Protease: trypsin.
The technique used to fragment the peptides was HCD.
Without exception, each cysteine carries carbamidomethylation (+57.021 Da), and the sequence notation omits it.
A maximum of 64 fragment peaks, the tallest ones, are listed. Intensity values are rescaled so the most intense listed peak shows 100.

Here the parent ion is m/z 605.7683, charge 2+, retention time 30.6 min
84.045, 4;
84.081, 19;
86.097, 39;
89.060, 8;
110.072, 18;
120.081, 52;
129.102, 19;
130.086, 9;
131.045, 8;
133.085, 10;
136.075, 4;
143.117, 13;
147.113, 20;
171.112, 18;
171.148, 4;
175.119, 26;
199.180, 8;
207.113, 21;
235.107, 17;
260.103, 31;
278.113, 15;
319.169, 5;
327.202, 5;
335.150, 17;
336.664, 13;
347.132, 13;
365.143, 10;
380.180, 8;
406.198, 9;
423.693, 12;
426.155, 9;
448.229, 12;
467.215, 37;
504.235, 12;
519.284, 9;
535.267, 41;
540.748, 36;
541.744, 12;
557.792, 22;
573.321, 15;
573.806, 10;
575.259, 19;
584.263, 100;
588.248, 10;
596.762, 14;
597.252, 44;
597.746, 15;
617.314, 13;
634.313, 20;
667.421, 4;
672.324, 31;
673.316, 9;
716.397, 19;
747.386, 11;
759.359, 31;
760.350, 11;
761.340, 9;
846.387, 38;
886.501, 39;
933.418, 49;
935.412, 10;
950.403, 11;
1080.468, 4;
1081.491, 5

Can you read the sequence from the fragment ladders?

A precursor at m/z 605.7683 with charge 2+ means a neutral mass of 1209.522 Da.

y series (read from the C-terminus; start 19.018, water plus a proton):
y1 175.119: +156.101 = R
y2 335.150: +160.031 = C(+57.02)
y3 448.229: +113.079 = L/I
y4 535.267: +87.038 = S
y5 672.324: +137.057 = H
y6 759.359: +87.035 = S
y7 846.387: +87.028 = S
y8 933.418: +87.031 = S
y9 1080.468: +147.050 = F
Difference between MH+ and the last y ion: 130.06 = S with the terminal +43.01

Starting from a proton (1.007), the b series reads from the N-terminus:
b1 131.045: +130.038 = S with the terminal +43.01
b2 278.113: +147.068 = F
b3 365.143: +87.030 = S

Matched peptide: [Carbamyl]-SFSSSHSLCR. Calculated mass: 1209.520 Da. The masses do not tell L from I, so that choice is not read from the ladders.

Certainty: high
Peak labels: 175.12 y1 +R, 335.15 y2 +C, 448.23 y3 +L, 535.27 y4 +S, 672.32 y5 +H, 336.66 y5^2, 759.36 y6 +S, 380.18 y6^2, 846.39 y7 +S, 423.69 y7^2, 933.42 y8 +S, 467.22 y8^2, 1080.47 y9 +F, 540.75 y9^2, 131.05 b1 +[Carbamyl]-S, 278.11 b2 +F, 365.14 b3 +S, 260.10 b2-H2O, 347.13 b3-H2O, 596.76 prec-H2O^2, 597.25 prec-NH3^2, 207.11 int FS-CO, 235.11 int FS, 86.10 imm(L/I), 110.07 imm(H), 120.08 imm(F)